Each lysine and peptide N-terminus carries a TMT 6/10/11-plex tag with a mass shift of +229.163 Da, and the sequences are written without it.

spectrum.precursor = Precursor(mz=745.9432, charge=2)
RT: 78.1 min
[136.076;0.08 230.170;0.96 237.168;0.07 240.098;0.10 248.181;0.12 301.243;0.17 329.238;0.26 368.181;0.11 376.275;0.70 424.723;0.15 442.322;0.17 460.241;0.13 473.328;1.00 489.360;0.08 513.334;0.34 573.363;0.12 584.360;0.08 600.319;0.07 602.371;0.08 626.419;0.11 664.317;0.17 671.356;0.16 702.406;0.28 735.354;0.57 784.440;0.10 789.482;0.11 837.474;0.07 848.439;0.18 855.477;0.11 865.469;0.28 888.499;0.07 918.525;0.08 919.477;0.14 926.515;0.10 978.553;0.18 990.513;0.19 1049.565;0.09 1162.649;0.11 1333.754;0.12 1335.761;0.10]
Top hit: VLMEYIHK
Posterior probability: 0.99
Precursor error: -0.9 ppm | Cleavages seen: 7 of 7 | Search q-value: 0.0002 | Protein: Large ribosomal subunit protein eL19 (RpL19, P36241) | Protein's organism: Drosophila melanogaster
Ions assigned:
[136.076;0.08[Y immonium] 230.170;0.96[whole tag] 237.168;0.07[n/a] 240.098;0.10[n/a] 248.181;0.12[n/a] 301.243;0.17[a1] 329.238;0.26[b1] 368.181;0.11[n/a] 376.275;0.70[y1] 424.723;0.15[n/a] 442.322;0.17[b2] 460.241;0.13[n/a] 473.328;1.00[n/a] 489.360;0.08[n/a] 513.334;0.34[y2] 573.363;0.12[b3] 584.360;0.08[n/a] 600.319;0.07[n/a] 602.371;0.08[n/a] 626.419;0.11[y3] 664.317;0.17[n/a] 671.356;0.16[n/a] 702.406;0.28[b4] 735.354;0.57[n/a] 784.440;0.10[n/a] 789.482;0.11[y4] 837.474;0.07[a5] 848.439;0.18[n/a] 855.477;0.11[n/a] 865.469;0.28[b5] 888.499;0.07[n/a] 918.525;0.08[y5] 919.477;0.14[n/a] 926.515;0.10[n/a] 978.553;0.18[b6] 990.513;0.19[n/a] 1049.565;0.09[y6] 1162.649;0.11[y7] 1333.754;0.12[n/a] 1335.761;0.10[n/a]]

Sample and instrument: The sample was obtained from Drosophila melanogaster. enzyme=trypsin. Fragmentation was carried out by HCD, with Orbitrap Fusion as the instrument.